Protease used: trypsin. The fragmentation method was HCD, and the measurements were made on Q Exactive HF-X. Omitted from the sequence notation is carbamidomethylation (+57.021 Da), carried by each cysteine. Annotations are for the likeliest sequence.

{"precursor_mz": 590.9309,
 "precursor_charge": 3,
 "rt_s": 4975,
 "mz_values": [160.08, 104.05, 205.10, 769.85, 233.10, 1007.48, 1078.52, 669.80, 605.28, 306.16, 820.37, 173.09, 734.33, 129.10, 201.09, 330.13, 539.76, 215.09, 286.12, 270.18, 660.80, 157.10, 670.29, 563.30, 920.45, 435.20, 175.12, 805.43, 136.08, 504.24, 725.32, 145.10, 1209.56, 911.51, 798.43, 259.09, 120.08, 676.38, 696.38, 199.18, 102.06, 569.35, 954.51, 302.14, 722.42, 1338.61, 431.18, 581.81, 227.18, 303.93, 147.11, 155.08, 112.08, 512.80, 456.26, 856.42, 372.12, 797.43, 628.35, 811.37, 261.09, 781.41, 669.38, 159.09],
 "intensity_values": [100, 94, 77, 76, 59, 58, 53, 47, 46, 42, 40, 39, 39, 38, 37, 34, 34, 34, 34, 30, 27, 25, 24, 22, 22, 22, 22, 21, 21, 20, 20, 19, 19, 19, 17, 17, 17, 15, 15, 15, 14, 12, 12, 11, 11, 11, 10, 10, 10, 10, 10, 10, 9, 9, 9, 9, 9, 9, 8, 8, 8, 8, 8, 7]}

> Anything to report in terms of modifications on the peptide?
No, none to report.

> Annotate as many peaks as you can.
102.06 imm. E, 104.05 imm. M, 145.10 int. TA-CO, 155.08 int. TA-H2O, 173.09 int. TA, 175.12 y1, 201.09 int. AE, 205.10 a2, 215.09 b2-H2O, 233.10 b2, 259.09 int. EE, 261.09 int. EM, 286.12 b3-H2O, 302.14 int. TAE, 306.16 y2, 330.13 int. AEE, 431.18 int. TAEE, 435.20 y3, 504.24 y8^2, 539.76 y9^2, 563.30 y4, 605.28 y10^2, 660.80 y11-H2O^2, 669.80 y11^2, 676.38 y5, 725.32 y12-H2O^2, 734.33 y12^2, 769.85 y13^2, 805.43 y6, 811.37 y14-H2O^2, 820.37 y14^2, 920.45 y7, 1007.48 y8, 1078.52 y9, 1209.56 y10, 1338.61 y11

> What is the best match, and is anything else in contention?
MTAEEMASDELKEMR
Chance of being right: 99%

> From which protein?
Transcription elongation factor A protein 1 (Tcea1, P10711), residues 223 to 237.